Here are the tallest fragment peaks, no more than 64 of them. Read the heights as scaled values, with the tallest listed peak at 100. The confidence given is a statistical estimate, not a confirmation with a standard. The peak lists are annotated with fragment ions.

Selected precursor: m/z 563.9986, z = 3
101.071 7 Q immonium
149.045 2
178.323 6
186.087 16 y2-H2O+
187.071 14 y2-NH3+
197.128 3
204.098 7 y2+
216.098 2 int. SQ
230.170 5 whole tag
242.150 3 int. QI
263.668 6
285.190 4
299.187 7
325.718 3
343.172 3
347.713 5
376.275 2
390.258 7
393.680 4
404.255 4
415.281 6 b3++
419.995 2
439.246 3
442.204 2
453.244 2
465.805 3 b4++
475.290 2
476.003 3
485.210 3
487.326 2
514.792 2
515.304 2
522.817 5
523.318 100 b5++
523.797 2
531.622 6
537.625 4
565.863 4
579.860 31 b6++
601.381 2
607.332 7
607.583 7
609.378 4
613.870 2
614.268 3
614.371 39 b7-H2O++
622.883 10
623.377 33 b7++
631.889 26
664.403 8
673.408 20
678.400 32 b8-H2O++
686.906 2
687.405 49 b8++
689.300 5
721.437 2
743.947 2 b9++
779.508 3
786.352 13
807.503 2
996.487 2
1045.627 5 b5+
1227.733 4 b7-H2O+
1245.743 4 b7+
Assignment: (+229.16)-K(+229.16)LETDISQIQG
Probability: 0.99
Competing matches: n/a
Backbone bonds with an ion: 7 of 10
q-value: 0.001
Termini: one end was not made by the enzyme

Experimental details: Sample origin: Mus musculus. Conditions of this sample: strain: C57BL/6J; material: quadriceps muscle; extract: TiO2 phosphopeptide enrichment (acetyl-lysine flow-through); sex: male; mixed groups: young, aged, aged + Corylin, pooled reference. The peptides result from digestion with trypsin. Instrument | Orbitrap Fusion Lumos.